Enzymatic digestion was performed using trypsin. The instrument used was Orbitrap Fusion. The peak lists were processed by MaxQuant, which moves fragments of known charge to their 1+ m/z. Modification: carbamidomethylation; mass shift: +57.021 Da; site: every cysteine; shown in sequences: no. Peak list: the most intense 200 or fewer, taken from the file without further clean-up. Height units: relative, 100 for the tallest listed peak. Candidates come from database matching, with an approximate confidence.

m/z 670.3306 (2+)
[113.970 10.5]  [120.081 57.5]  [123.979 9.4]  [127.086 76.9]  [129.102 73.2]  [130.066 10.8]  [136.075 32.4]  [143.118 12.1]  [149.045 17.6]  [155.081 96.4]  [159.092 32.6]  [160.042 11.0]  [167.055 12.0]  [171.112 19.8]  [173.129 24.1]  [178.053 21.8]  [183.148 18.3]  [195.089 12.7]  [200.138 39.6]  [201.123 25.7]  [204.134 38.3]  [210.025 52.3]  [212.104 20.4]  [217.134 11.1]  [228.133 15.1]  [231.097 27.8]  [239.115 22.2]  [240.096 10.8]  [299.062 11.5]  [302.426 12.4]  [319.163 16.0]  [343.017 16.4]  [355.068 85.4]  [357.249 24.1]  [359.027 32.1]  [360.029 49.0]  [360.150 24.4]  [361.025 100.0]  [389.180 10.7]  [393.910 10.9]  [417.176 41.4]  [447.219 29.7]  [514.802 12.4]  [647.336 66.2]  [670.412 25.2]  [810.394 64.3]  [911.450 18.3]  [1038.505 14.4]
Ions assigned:
204.134  y2
319.163  y3
447.219  y5
647.336  y7
810.394  y8
1038.505  y10
155.081  b2
417.176  b4
129.102  y1-H2O
127.086  a2
389.180  a4
120.081  F immonium
136.075  Y immonium
Best candidate: GPFDLYSLGADGK - 0.99
Modifications: none | Molecular formula: C61H90N14O20 | Intensity explained: 42% | Cleavages seen: 8 of 12 | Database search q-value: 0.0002 | Order taken from the database: G1-P2, S7-L8, G9-A10, G12-K13